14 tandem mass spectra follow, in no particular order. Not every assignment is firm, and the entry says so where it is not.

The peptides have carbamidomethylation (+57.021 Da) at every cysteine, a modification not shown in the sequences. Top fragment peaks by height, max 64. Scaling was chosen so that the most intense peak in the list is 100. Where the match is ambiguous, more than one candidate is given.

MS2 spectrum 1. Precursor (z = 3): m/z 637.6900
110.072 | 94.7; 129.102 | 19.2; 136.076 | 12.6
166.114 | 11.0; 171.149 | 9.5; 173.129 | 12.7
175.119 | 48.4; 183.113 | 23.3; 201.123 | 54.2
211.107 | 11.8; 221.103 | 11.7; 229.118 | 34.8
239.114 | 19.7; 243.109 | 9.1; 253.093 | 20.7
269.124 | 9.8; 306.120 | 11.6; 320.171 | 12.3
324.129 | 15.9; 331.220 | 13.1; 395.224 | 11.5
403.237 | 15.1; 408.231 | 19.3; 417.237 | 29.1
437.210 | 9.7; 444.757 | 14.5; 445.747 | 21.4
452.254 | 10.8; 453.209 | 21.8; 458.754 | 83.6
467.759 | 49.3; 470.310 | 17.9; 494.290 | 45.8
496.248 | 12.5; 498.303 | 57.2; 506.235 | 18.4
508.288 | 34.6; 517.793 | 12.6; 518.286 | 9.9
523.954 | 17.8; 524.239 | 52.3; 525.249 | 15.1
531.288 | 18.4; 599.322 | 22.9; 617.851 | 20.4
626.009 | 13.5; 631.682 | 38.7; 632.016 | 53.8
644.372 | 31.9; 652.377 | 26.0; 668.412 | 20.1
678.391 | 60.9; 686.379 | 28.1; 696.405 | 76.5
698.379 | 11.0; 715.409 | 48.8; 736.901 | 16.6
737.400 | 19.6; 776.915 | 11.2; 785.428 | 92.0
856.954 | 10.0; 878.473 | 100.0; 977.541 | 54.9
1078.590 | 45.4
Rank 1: REVIPTHTVYALNIER, fairly confident
Precursor error: +5.6 ppm
Annotated peaks: 175.119 y1, 531.288 y4, 644.372 y5, 715.409 y6, 878.473 y7, 977.541 y8, 1078.590 y9, 498.303 b4, 696.405 b6, 417.237 b7(2+), 467.759 b8(2+), 698.379 y6-NH3, 599.322 y10-H2O(2+), 269.124 b2-NH3, 678.391 b6-H2O, 408.231 b7-H2O(2+), 458.754 b8-H2O(2+), 508.288 b9-H2O(2+), 470.310 a4, 668.412 a6, 631.682 prec-H2O(3+), 632.016 prec-NH3(3+), 173.129 TV-CO internal, 183.113 TV-H2O internal, 201.123 TV internal, 211.107 EV-H2O internal, 221.103 TH-H2O internal, 229.118 EV internal, 239.114 TH internal, 110.072 imm H, 136.076 imm Y

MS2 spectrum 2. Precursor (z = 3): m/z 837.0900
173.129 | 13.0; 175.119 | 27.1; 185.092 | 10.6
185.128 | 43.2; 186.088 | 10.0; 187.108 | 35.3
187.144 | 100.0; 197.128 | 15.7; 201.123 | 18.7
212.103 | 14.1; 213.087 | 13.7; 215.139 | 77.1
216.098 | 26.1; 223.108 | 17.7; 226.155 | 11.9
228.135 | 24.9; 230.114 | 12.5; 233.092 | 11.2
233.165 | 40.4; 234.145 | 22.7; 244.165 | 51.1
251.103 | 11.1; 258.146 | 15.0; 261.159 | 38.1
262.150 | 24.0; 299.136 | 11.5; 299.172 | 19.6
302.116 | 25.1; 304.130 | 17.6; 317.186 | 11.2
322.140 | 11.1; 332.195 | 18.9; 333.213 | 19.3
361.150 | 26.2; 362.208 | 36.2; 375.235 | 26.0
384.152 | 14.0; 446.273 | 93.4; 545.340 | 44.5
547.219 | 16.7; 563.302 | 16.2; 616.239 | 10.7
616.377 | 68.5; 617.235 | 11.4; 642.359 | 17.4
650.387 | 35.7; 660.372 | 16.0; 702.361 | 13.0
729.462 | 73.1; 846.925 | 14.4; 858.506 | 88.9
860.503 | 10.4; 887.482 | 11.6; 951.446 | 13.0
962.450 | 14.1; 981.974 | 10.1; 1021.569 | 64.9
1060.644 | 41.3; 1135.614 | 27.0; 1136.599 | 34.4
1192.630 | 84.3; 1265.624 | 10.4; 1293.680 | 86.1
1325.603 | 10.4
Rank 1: [Acetyl]-KAAPGSQRYSQTGNYELAVALSR, fairly confident
Precursor error: -9.5 ppm
Annotated peaks: 175.119 y1, 262.150 y2, 375.235 y3, 446.273 y4, 545.340 y5, 616.377 y6, 729.462 y7, 858.506 y8, 1021.569 y9, 1135.614 y10, 1192.630 y11, 1293.680 y12, 702.361 y13-H2O(2+)

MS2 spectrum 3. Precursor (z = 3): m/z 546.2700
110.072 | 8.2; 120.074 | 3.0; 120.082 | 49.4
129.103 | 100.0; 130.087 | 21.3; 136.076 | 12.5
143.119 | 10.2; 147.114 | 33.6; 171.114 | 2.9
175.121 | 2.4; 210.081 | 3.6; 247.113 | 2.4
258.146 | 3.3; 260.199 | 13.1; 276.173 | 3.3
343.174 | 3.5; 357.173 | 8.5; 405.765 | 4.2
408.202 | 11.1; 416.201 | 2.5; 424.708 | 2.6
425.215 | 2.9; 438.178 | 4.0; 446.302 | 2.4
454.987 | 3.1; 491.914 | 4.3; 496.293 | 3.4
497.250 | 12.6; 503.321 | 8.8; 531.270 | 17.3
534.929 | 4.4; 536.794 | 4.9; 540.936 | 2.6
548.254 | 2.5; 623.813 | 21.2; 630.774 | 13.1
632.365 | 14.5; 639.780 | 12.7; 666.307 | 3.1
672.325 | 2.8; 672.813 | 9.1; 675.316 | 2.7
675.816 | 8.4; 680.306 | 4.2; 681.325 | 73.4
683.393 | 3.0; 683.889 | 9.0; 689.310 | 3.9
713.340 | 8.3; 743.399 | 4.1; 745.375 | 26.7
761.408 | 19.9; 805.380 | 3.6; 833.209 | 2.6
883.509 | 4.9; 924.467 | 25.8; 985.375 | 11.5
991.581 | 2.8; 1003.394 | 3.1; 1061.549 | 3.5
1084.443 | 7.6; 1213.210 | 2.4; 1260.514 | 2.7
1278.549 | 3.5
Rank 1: FKDGQHYEEGSVIK, fairly confident
Precursor error: -0.7 ppm
Annotated peaks: 147.114 y1, 260.199 y2, 446.302 y4, 503.321 y5, 632.365 y6, 761.408 y7, 924.467 y8, 531.270 y9(2+), 623.813 y11(2+), 681.325 y12(2+), 745.375 y13(2+), 497.250 y13(3+), 276.173 b2, 713.340 b6, 357.173 b6(2+), 1278.549 b11, 639.780 b11(2+), 689.310 b12(2+), 129.103 y1-H2O, 130.087 y1-NH3, 743.399 y7-H2O, 672.325 y12-H2O(2+), 672.813 y12-NH3(2+), 630.774 b11-H2O(2+), 680.306 b12-H2O(2+), 438.178 DGQH internal, 110.072 imm H, 120.082 imm F, 136.076 imm Y

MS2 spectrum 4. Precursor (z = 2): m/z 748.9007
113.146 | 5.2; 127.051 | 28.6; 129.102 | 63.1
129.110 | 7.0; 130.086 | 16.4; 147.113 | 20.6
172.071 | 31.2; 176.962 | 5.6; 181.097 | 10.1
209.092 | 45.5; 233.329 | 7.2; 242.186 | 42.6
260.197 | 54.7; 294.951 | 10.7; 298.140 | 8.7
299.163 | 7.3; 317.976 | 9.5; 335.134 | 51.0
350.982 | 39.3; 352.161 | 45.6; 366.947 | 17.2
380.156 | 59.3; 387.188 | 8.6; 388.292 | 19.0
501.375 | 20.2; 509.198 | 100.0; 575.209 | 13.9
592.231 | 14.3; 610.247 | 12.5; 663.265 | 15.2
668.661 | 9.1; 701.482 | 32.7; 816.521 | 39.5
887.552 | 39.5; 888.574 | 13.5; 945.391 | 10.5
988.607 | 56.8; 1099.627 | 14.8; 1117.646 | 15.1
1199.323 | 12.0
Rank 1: [Gln->pyro-Glu]-QPGNETADTVLKKL, confident
Precursor error: -0.9 ppm
Annotated peaks: 260.197 y2, 388.292 y3, 501.375 y4, 816.521 y7, 887.552 y8, 988.607 y9, 1117.646 y10, 209.092 b2, 380.156 b4, 509.198 b5, 610.247 b6, 242.186 y2-H2O, 1099.627 y10-H2O, 592.231 b6-H2O, 181.097 a2, 352.161 a4, 172.071 GN internal, 387.188 ADTV internal

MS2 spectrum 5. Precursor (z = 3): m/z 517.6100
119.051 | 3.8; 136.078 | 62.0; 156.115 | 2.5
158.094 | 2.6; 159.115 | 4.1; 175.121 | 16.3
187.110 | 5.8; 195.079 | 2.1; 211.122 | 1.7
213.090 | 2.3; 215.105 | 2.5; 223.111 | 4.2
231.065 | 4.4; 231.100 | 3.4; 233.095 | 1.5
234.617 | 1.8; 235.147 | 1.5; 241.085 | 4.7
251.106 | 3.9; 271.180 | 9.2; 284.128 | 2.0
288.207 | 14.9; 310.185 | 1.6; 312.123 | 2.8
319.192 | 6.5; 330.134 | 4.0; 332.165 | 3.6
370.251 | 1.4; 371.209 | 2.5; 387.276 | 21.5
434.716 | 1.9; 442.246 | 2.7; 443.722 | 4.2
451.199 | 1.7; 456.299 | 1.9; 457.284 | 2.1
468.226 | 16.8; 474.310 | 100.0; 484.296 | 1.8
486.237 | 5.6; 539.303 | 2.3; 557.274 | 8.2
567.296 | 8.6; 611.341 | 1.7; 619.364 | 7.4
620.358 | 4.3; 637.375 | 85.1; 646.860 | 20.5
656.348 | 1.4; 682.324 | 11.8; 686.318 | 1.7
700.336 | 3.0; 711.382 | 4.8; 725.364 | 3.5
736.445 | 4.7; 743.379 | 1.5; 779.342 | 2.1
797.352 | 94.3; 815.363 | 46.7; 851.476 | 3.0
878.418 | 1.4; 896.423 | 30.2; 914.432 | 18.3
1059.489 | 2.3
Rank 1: Q[Deamidated]LSRVDDVYSVLR, tentative; else QLSRVDDVYSVLR picked at isotope +1, doubtful
Annotated peaks (top candidate): 175.121 y1, 288.207 y2, 387.276 y3, 474.310 y4, 637.375 y5, 319.192 y5(2+), 736.445 y6, 851.476 y7, 611.341 y10(2+), 158.094 y1-NH3, 271.180 y2-NH3, 370.251 y3-NH3, 456.299 y4-H2O, 457.284 y4-NH3, 619.364 y5-H2O, 310.185 y5-H2O(2+), 159.115 SV-CO internal, 187.110 SV internal, 215.105 VD internal, 223.111 YS-CO internal, 231.065 DD internal, 233.095 YS-H2O internal, 251.106 YS internal, 330.134 VDD internal, 371.209 RVD internal, 486.237 RVDD internal, 136.078 imm Y

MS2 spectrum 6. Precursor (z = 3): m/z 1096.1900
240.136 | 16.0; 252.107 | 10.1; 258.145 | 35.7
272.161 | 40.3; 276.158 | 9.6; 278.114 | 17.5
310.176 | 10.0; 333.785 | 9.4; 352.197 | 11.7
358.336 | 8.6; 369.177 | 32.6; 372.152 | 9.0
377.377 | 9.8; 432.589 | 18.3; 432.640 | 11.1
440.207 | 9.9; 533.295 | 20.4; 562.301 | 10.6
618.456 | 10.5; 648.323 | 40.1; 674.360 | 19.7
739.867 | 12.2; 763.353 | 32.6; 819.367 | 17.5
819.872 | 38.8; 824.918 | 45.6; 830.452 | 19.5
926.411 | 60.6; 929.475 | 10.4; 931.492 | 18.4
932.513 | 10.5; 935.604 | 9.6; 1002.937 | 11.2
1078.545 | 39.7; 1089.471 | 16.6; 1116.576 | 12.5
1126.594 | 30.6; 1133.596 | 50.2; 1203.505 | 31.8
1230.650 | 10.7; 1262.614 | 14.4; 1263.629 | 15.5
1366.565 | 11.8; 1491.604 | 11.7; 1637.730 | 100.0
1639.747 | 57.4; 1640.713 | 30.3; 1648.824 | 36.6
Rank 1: VTRSYTVGVMMMHRTGLYNYYDDEKEK, fairly confident
Precursor error: +6.8 ppm
Annotated peaks: 276.158 y2, 533.295 y4, 648.323 y5, 763.353 y6, 926.411 y7, 1089.471 y8, 1203.505 y9, 1366.565 y10, 1637.730 y13, 819.367 y13(2+), 1262.614 b21(2+), 258.145 y2-H2O, 272.161 TGL internal

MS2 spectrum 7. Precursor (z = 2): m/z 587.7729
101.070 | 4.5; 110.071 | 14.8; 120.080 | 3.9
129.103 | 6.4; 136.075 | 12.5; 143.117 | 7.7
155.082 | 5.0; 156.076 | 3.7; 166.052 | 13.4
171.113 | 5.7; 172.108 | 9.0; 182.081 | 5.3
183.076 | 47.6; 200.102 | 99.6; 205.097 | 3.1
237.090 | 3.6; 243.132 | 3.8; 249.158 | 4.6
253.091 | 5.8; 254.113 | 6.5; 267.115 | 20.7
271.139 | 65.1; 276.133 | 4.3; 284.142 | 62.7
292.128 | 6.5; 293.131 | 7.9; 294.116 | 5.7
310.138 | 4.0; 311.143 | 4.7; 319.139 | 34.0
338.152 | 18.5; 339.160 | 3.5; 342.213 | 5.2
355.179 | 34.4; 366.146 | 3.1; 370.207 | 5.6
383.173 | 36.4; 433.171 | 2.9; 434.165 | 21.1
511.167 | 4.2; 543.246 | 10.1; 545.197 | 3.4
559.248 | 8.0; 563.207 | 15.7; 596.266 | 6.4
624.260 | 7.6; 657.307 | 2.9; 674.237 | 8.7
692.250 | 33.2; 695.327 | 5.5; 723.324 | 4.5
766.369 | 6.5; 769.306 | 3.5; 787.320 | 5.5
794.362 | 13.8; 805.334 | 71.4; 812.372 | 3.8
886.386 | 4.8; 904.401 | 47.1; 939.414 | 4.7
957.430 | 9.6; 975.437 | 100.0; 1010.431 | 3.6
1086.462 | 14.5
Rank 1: AQAVLEEDHY, confident
Precursor error: +0.9 ppm
Annotated peaks: 182.081 y1, 319.139 y2, 434.165 y3, 563.207 y4, 692.250 y5, 805.334 y6, 904.401 y7, 975.437 y8, 200.102 b2, 271.139 b3, 370.207 b4, 545.197 y4-H2O, 674.237 y5-H2O, 787.320 y6-H2O, 886.386 y7-H2O, 957.430 y8-H2O, 1086.462 y9-NH3, 543.246 y9-H2O(2+), 183.076 b2-NH3, 254.113 b3-NH3, 172.108 a2, 342.213 a4, 143.117 AV-CO internal, 171.113 AV internal, 243.132 LE internal, 253.091 DH internal, 101.070 imm Q, 110.071 imm H, 136.075 imm Y

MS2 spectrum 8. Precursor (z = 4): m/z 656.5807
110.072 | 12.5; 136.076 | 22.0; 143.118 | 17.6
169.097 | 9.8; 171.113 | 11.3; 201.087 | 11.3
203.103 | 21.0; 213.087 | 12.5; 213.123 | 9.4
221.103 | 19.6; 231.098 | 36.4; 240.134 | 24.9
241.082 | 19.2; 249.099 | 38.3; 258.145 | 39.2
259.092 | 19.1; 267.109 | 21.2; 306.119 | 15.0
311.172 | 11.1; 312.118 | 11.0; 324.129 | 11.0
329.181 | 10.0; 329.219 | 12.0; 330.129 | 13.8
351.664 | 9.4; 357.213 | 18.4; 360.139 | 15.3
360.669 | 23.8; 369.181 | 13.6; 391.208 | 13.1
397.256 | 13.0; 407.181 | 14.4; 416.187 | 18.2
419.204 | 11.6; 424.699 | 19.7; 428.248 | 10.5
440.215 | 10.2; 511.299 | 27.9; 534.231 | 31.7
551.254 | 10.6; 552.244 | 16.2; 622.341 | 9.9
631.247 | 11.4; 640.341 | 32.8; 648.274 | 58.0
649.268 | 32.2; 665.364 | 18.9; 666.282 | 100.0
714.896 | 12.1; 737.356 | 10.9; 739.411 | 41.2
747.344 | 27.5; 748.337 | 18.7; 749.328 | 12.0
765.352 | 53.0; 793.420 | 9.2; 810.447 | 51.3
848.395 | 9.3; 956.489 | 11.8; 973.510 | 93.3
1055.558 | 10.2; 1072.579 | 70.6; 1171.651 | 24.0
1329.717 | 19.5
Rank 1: EHGLDNVTEEAVSAVVYAVENHLK, confident
Precursor error: +0.4 ppm
Annotated peaks: 397.256 y3, 511.299 y4, 640.341 y5, 739.411 y6, 810.447 y7, 973.510 y8, 1072.579 y9, 1171.651 y10, 1329.717 y12, 665.364 y12(2+), 714.896 y13(2+), 267.109 b2, 324.129 b3, 552.244 b5, 666.282 b6, 765.352 b7, 793.420 y7-NH3, 956.489 y8-NH3, 1055.558 y9-NH3, 249.099 b2-H2O, 306.119 b3-H2O, 419.204 b4-H2O, 534.231 b5-H2O, 648.274 b6-H2O, 747.344 b7-H2O, 848.395 b8-H2O, 424.699 b8-H2O(2+), 737.356 a7, 143.118 GL-CO internal, 171.113 GL internal, 201.087 EA internal, 203.103 TE-CO internal, 213.087 TE-H2O internal, 231.098 TE internal, 240.134 AVS-H2O internal, 241.082 EE-H2O internal, 258.145 AVS internal, 259.092 EE internal, 312.118 EEA-H2O internal, 329.181 AVSA internal, 330.129 EEA internal, 357.213 VSAV internal, 360.139 TEE internal, 110.072 imm H, 136.076 imm Y

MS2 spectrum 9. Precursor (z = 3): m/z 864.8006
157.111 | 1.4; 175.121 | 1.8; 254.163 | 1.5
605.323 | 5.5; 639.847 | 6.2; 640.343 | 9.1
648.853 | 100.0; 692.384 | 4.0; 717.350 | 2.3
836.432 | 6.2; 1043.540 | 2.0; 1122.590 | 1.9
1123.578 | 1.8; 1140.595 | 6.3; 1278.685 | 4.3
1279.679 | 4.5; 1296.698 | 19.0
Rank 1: [Acetyl]-DGTIHQVYVLKRPHVDEFLQR, fairly confident
Precursor error: +7.4 ppm
Annotated peaks: 175.121 y1, 692.384 y5, 1043.540 y8, 1140.595 y9, 1296.698 b11, 648.853 b11(2+), 157.111 y1-H2O, 1122.590 y9-H2O, 1123.578 y9-NH3, 1278.685 b11-H2O, 1279.679 b11-NH3, 639.847 b11-H2O(2+), 640.343 b11-NH3(2+), 254.163 RP internal

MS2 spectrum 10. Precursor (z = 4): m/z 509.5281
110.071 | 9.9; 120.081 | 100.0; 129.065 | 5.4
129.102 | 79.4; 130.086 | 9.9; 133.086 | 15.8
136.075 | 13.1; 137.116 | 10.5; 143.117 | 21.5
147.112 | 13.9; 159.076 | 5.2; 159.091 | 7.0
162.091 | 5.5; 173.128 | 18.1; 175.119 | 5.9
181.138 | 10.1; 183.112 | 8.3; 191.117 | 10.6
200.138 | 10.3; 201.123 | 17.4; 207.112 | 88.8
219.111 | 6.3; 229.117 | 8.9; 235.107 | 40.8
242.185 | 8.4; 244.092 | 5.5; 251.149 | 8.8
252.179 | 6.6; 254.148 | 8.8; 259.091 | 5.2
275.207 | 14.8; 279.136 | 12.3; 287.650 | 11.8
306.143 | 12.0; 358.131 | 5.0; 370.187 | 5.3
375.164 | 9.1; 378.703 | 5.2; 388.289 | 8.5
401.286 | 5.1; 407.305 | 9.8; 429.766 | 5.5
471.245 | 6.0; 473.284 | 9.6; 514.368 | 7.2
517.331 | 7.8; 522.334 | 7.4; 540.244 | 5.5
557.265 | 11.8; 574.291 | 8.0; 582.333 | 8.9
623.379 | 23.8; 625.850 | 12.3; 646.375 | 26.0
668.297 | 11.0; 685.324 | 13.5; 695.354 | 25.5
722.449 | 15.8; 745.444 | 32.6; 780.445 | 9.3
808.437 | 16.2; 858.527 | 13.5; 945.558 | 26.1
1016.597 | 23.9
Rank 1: AKQNDQVSFASLVEELKK picked at isotope +1, fairly confident
Annotated peaks: 147.112 y1, 275.207 y2, 388.289 y3, 517.331 y4, 646.375 y5, 745.444 y6, 858.527 y7, 429.766 y7(2+), 945.558 y8, 473.284 y8(2+), 1016.597 y9, 582.333 y10(2+), 625.850 y11(2+), 200.138 b2, 557.265 b5, 279.136 b5(2+), 685.324 b6, 129.102 y1-H2O, 130.086 y1-NH3, 183.112 b2-NH3, 540.244 b5-NH3, 668.297 b6-NH3, 306.143 SFA internal, 358.131 QND internal, 471.245 LVEE internal, 120.081 imm F

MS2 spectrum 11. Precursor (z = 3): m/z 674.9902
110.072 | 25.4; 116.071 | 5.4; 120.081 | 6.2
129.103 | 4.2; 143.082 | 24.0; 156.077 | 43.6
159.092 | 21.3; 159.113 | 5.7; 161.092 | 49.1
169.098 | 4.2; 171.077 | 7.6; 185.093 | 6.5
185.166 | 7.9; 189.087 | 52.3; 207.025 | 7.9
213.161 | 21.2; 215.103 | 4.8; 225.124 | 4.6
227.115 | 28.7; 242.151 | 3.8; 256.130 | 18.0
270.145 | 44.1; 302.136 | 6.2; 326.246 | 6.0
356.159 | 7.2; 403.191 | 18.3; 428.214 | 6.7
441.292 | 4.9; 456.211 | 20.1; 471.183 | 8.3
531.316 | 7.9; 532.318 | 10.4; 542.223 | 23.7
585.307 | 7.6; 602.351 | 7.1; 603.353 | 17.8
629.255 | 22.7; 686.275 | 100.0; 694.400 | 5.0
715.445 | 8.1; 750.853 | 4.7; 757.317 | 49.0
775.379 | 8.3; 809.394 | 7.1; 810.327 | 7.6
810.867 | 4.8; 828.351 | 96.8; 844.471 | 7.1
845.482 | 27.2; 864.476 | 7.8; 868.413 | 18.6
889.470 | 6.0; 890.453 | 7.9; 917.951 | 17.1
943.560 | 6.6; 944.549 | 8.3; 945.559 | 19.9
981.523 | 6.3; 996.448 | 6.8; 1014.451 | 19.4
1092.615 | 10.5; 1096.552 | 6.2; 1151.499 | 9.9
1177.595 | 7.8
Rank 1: TSVDAWLVHSVAAGSADEAH, confident
Precursor error: +2.2 ppm
Annotated peaks: 156.077 y1, 227.115 y2, 356.159 y3, 471.183 y4, 542.223 y5, 629.255 y6, 686.275 y7, 757.317 y8, 828.351 y9, 1014.451 y11, 1151.499 y12, 775.379 y15(2+), 868.413 y17(2+), 917.951 y18(2+), 189.087 b2, 1096.552 b10, 810.327 y9-H2O, 996.448 y11-H2O, 171.077 b2-H2O, 270.145 b3-H2O, 456.211 b5-H2O, 1177.595 b11-H2O, 161.092 a2, 143.082 AA internal, 185.166 LV-CO internal, 213.161 LV internal, 215.103 VD internal, 242.151 VAA internal, 302.136 SVD internal, 110.072 imm H, 159.092 imm W

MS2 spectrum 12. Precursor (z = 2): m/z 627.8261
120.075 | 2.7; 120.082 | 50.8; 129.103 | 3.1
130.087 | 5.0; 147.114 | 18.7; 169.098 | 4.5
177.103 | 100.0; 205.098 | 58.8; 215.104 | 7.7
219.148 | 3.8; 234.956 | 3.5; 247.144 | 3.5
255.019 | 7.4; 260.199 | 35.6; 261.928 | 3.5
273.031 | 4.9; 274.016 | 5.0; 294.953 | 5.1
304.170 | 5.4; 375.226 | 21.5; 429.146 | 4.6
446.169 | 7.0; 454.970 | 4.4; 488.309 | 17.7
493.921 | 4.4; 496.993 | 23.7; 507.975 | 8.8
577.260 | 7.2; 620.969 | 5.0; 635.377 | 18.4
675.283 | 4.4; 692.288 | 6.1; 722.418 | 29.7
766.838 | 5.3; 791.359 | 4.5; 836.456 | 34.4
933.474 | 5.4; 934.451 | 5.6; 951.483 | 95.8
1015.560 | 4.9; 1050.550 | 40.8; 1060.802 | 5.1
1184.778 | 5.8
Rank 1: GFVDNSFLDIK, confident
Precursor error: +6.7 ppm
Annotated peaks: 147.114 y1, 260.199 y2, 375.226 y3, 488.309 y4, 635.377 y5, 722.418 y6, 836.456 y7, 951.483 y8, 1050.550 y9, 205.098 b2, 304.170 b3, 129.103 y1-H2O, 130.087 y1-NH3, 933.474 y8-H2O, 934.451 y8-NH3, 177.103 a2, 215.104 VD internal, 247.144 FV internal, 120.082 imm F

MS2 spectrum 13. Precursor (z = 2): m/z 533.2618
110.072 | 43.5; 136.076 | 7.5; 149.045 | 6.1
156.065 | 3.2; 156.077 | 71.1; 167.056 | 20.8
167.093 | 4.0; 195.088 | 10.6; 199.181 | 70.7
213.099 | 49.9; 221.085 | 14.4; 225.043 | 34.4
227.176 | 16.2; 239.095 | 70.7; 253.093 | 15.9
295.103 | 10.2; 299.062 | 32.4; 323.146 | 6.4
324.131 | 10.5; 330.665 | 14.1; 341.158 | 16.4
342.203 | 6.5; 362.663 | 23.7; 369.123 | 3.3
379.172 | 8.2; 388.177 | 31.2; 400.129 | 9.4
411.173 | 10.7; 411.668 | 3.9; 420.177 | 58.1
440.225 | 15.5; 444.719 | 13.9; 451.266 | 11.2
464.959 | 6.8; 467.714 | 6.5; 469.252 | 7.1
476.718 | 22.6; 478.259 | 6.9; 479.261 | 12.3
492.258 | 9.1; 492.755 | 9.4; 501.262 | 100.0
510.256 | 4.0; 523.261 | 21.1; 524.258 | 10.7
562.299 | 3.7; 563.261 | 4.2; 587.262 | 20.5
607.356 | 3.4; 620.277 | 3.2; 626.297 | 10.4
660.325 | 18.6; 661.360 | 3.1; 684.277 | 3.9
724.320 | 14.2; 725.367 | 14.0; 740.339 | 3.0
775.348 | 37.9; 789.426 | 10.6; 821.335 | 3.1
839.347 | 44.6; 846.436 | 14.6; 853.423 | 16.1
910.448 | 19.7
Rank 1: LIDHM[Oxidation]VQGH, confident
Precursor error: +1.6 ppm
Annotated peaks: 156.077 y1, 213.099 y2, 341.158 y3, 440.225 y4, 587.262 y5, 724.320 y6, 362.663 y6(2+), 839.347 y7, 420.177 y7(2+), 476.718 y8(2+), 227.176 b2, 342.203 b3, 479.261 b4, 626.297 b5, 725.367 b6, 853.423 b7, 910.448 b8, 195.088 y2-H2O, 323.146 y3-H2O, 324.131 y3-NH3, 523.261 y5-CH4SO, 660.325 y6-CH4SO, 330.665 y6-CH4SO(2+), 775.348 y7-CH4SO, 821.335 y7-H2O, 388.177 y7-CH4SO(2+), 411.173 y7-H2O(2+), 411.668 y7-NH3(2+), 444.719 y8-CH4SO(2+), 467.714 y8-H2O(2+), 562.299 b5-CH4SO, 789.426 b7-CH4SO, 199.181 a2, 451.266 a4, 501.262 prec-CH4SO(2+), 524.258 prec-H2O(2+), 253.093 DH internal, 400.129 DHM[Oxidation] internal, 110.072 imm H

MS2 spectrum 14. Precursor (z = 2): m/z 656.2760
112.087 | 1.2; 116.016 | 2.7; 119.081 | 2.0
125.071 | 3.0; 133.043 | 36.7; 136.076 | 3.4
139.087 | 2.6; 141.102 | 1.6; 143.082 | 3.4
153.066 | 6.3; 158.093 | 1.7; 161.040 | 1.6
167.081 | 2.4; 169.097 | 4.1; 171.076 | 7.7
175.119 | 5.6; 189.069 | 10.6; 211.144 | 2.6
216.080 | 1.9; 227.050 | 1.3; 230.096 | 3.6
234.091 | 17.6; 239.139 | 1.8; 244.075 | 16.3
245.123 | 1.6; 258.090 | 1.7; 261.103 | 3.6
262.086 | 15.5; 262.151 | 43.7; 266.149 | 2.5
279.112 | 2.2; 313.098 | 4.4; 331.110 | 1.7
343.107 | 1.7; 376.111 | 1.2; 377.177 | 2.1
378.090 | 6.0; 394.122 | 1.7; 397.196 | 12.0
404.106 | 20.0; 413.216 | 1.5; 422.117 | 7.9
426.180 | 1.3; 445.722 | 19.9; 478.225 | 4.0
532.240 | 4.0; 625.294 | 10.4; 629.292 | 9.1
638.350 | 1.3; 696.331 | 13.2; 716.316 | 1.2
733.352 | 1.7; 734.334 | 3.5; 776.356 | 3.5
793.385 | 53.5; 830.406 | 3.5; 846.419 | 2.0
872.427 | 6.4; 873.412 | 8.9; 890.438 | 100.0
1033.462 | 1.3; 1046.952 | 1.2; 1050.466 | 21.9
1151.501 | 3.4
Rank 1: CTCPPAFTDSR, confident
Precursor error: -0.7 ppm
Annotated peaks: 175.119 y1, 262.151 y2, 377.177 y3, 478.225 y4, 625.294 y5, 696.331 y6, 793.385 y7, 397.196 y7(2+), 890.438 y8, 445.722 y8(2+), 1050.466 y9, 262.086 b2, 422.117 b3, 158.093 y1-NH3, 245.123 y2-NH3, 776.356 y7-NH3, 872.427 y8-H2O, 873.412 y8-NH3, 244.075 b2-H2O, 404.106 b3-H2O, 133.043 a1, 234.091 a2, 394.122 a3, 141.102 PA-CO internal, 169.097 PA internal, 230.096 CP-CO internal, 258.090 CP internal, 266.149 PPA internal, 413.216 PPAF internal, 426.180 CPPA internal, 532.240 PAFTD internal, 629.292 PPAFTD internal, 112.087 imm R-NH3

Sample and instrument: The sample was taken from Homo sapiens. Precursors were fragmented using HCD.